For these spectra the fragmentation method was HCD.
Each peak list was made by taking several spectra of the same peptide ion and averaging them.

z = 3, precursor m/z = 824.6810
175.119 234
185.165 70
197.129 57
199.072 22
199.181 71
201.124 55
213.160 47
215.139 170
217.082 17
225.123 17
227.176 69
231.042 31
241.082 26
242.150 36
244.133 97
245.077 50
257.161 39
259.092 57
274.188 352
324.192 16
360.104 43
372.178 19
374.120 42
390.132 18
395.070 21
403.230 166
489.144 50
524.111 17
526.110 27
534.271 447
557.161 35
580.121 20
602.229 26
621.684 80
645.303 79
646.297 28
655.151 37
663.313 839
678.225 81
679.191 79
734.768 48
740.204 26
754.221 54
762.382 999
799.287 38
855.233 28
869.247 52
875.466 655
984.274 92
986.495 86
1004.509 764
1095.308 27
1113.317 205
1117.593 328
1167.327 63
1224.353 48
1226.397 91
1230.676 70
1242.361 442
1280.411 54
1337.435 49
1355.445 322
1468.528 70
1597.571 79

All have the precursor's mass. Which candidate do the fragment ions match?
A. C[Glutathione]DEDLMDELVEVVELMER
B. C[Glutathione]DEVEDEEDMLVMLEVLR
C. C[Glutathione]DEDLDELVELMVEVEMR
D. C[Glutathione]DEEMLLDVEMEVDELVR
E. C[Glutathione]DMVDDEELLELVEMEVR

Chosen: E (C[Glutathione]DMVDDEELLELVEMEVR). Number of matched b and y ions: 6 for A, 2 for B, 6 for C, 3 for D and 20 for E.

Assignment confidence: very high
Peak annotations: 175.119 -> y1, 185.165 -> int. LV-28, 199.181 -> int. LL-28, 213.160 -> int. LV, 217.082 -> int. DE-28, 227.176 -> int. LL, 241.082 -> int. EE-18, 245.077 -> int. DE, 257.161 -> y2-17, 259.092 -> int. EE, 274.188 -> y2, 360.104 -> int. DDE, 372.178 -> int. EEL, 374.120 -> int. DEE, 390.132 -> int. EME, 403.230 -> y3, 489.144 -> int. DDEE, 524.111 -> b2, 534.271 -> y4, 645.303 -> y5-18, 646.297 -> y5-18 isotope, 655.151 -> b3, 663.313 -> y5, 754.221 -> b4, 762.382 -> y6, 869.247 -> b5, 875.466 -> y7, 984.274 -> b6, 986.495 -> y8-18, 1004.509 -> y8, 1095.308 -> b7-18, 1113.317 -> b7, 1117.593 -> y9, 1224.353 -> b8-18, 1230.676 -> y10, 1242.361 -> b8, 1337.435 -> b9-18, 1355.445 -> b9, 1468.528 -> b10, 1597.571 -> b11